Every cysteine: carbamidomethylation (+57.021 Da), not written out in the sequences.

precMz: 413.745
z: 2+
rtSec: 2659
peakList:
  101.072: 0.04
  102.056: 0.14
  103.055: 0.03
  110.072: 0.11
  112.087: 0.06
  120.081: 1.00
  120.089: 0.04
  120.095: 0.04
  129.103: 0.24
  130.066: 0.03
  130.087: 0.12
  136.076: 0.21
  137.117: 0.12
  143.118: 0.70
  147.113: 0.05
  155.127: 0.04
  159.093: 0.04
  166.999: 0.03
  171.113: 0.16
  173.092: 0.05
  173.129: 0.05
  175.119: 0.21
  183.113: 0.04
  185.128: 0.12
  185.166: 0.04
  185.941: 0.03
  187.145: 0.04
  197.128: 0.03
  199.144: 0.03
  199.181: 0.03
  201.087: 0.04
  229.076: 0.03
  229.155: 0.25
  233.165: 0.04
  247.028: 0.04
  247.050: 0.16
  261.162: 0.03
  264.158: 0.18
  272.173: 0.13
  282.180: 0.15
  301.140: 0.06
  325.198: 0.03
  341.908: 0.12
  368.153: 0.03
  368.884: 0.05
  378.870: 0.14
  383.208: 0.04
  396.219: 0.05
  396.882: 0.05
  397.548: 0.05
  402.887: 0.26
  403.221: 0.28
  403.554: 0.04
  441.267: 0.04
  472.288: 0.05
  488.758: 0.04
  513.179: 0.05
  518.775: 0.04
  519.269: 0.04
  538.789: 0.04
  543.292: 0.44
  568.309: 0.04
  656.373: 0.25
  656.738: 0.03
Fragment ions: y1+ = 185.128 | y2+ = 282.180 | y3+ = 396.219 | y4+ = 543.292 | y5+ = 656.373 | b2+ = 171.113 | a2+ = 143.118 | F immonium = 120.081
Peptide: GLIFNPR(+10) (secure)
PTMs: a heavy SILAC label on R7
Formula: C32[13C]6H61N7[15N]4O9
Calculated monoisotopic mass: 825.4736 Da
Intensity explained: 40%
Bond coverage: 5 of 6
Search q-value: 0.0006
Protein: WASH complex subunit 5 (WASHC5, Q12768)
Position in protein: 725-731

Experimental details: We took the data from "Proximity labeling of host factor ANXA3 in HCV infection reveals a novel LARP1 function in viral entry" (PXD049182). Conditions of this sample: organism: Homo sapiens; hepatitis C virus; strain: Huh7.5; material: cell lysate streptavidin pull-down; extract: biotinylated proteins, streptavidin enrichment, in-gel trypsin digest. The sample was digested using trypsin. Instrument and fragmentation method: Q Exactive, HCD.